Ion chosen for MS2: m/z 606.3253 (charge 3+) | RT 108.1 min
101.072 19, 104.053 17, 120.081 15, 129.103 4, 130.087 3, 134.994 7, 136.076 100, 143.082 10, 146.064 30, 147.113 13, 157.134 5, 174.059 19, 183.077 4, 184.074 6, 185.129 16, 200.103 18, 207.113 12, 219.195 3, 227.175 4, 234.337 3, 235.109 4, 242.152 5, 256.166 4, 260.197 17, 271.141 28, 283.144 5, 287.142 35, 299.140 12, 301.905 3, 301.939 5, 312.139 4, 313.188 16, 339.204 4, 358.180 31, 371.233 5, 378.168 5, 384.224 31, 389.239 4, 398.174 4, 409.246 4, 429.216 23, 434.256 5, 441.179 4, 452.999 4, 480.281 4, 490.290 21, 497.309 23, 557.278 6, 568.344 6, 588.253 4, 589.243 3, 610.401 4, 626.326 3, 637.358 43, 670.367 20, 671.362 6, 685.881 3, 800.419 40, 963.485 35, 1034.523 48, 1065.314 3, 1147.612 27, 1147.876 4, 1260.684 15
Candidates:
1. [Acetyl]-MIAAQLLAYYFTELK - confident
Molecular formula: C87H133N17O23S | Precursor error: +3.3 ppm | Backbone bonds with an ion: 14 of 14 | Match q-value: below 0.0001 | Residues the ladder does not order: none
Marked peaks: immonium Q (101.072), immonium M (104.053), immonium F (120.081), y1-H2O (129.103), y1-NH3 (130.087), immonium Y (136.076), int AA (143.082), a1 (146.064), y1 (147.113), int IA-CO (157.134), b1 (174.059), int IA (185.129), int AQ (200.103), int AY-CO (207.113), int LL (227.175), int AY (235.109), int QL (242.152), int IAA (256.166), y2 (260.197), int AAQ (271.141), b2 (287.142), int AQL (313.188), b3 (358.180), y3-H2O (371.233), int FTE (378.168), int IAAQ (384.224), y3 (389.239), int AYY (398.174), b4 (429.216), y4 (490.290), b5 (557.278), y5 (637.358), b6 (670.367), y11-H2O++ (685.881), y6 (800.419), y7 (963.485), y8 (1034.523), y9 (1147.612), y10 (1260.684)

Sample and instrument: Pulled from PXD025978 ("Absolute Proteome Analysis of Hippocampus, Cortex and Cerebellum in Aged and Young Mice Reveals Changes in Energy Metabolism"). Organism of origin: Mus musculus. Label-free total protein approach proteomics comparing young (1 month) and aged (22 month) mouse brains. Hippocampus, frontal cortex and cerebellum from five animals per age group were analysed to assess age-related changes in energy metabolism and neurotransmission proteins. Experimental condition: strain: C57BL/10J; extract: SDS lysate, MED FASP LysC and trypsin digest. Peptides were produced with trypsin as the protease. Mass spectrometer: Q Exactive HF. Fragmentation method: HCD.